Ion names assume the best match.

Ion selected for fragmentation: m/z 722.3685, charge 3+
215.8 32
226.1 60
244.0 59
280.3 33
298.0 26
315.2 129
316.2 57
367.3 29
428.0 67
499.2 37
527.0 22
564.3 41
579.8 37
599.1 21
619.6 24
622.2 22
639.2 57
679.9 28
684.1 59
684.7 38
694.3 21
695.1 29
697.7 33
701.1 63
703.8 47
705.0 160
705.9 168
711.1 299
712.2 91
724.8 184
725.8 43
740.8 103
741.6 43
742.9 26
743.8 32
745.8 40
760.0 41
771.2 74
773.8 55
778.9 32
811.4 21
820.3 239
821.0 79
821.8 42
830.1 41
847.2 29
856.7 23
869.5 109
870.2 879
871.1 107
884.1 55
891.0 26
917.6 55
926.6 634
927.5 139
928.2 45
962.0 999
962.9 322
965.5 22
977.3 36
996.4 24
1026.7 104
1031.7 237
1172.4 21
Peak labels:
697.7	y12(2+)
820.3	y14(2+) +DE
869.5	y15(2+) +V
244.0	b2 +NE
315.2	b3 +A
428.0	b4 +L
527.0	b5 +V
771.2	b7 +DE
298.0	b3-NH3
Possible peptides:
- NEALVDEAVALMKDEYAKR (prob. 90%)
Modified residues: none; Calculated mass: 2164.0834 Da; Share of listed intensity explained: 11%; Cleavages seen: 5 of 18; From protein: Phosphoglycolate phosphatase (CPZ25_015365, A0A4P9CAL7); Position in protein: 74-92; Species: Eubacterium maltosivorans

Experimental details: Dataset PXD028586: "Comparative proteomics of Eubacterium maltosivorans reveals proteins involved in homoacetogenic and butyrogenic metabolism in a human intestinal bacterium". This sample is of Eubacterium maltosivorans origin. Experimental condition: material: cells; time: late exponential phase. Proteolysis was carried out with trypsin. Measured on LTQ Orbitrap (CID). Expect fragment mass errors of up to 0.5 m/z.